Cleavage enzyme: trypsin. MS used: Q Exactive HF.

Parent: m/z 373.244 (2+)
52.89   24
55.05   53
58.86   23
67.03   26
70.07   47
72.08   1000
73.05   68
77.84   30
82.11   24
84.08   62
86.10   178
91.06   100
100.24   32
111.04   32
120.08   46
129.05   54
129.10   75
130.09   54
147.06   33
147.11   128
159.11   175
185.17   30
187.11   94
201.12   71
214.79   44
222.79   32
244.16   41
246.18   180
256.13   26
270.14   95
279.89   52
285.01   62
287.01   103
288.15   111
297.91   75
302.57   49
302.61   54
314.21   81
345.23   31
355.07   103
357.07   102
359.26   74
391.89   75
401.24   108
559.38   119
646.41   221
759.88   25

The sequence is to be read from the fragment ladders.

The neutral mass of the precursor (m/z 373.244, 2+) is 744.473 Da.

The y series is read from the C-terminus and starts from water plus a proton (19.018):
y1 147.11: +128.09 = K
y2 246.18: +99.07 = V
y3 359.26: +113.08 = L/I
y5 559.38: +200.12 = possibly L/I + S, or T + V
y6 646.41: +87.03 = S
Last y ion to whole peptide (MH+): 99.07 = V

Together the steps give VS{200.12}LVK, with each open stretch written as its mass. Read L as L or I.

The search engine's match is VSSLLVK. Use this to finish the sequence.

200.12 = SL (calculated 200.116)
Total: 744.475 Da calculated, 744.473 Da from the precursor.

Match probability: 0.95
Assignments: 72.08 -> immonium V | 84.08 -> immonium K-NH3 | 86.10 -> immonium L/I | 129.10 -> y1-H2O | 130.09 -> y1-NH3 | 147.11 -> y1 | 159.11 -> a2 | 187.11 -> b2 | 201.12 -> SL internal | 246.18 -> y2 | 256.13 -> b3-H2O | 270.14 -> SSL-H2O internal | 288.15 -> SSL internal | 314.21 -> SLL internal | 359.26 -> y3 | 401.24 -> SSLL internal | 559.38 -> y5 | 646.41 -> y6